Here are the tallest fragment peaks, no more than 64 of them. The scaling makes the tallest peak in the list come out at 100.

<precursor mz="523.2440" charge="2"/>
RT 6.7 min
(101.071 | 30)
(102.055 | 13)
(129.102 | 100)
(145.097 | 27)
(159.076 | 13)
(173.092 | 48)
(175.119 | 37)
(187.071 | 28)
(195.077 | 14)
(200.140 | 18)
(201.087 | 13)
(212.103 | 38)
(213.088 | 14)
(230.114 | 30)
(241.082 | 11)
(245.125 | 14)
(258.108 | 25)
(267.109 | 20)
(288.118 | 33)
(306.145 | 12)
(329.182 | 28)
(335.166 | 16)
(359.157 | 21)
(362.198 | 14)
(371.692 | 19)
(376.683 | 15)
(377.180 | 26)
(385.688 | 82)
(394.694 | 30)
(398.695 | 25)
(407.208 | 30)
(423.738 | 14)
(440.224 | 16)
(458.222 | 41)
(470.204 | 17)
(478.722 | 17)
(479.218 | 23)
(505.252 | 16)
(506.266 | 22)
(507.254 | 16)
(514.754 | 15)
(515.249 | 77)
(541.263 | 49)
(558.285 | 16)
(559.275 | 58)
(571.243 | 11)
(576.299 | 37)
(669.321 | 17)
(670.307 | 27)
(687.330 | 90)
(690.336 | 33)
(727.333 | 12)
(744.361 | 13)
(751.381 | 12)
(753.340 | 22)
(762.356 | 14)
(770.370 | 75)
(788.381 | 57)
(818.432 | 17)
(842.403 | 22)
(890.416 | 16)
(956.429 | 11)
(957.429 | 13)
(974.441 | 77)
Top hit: KAEETQTAN[Ammonia-loss]A
Match confidence: moderate
Precursor neutral mass: 1044.473 Da
Fragment matches: b6 (687.330), b7-H2O++ (385.688), b7-H2O (770.370), b5 (559.275), b7 (788.381), b5-H2O (541.263), int TA (173.092), b4 (458.222), int TQ-H2O (212.103), int TQ (230.114), immonium Q (101.071), b7++ (394.694), b3 (329.182), y2 (187.071), int TA-CO (145.097), b6-NH3 (670.307), y3 (258.108), b8-NH3 (842.403), y4 (359.157), b2 (200.140), b9-NH3++ (470.204), b9++ (478.722), b6-H2O (669.321), b6-H2O++ (335.166), b9 13C (957.429), int AE (201.087), immonium E (102.055), y3-NH3 (241.082), y6-NH3 (571.243), b9 (956.429)

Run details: Organism of origin: Akkermansia muciniphila ATCC BAA-835. Sample details: strain: MucT (ATCC BAA-835); material: cells; medium: basal medium; treatment: vehicle control; time: 12 h. Peptides were generated by digestion with trypsin. Recorded with HCD fragmentation (instrument: Orbitrap Exploris 480).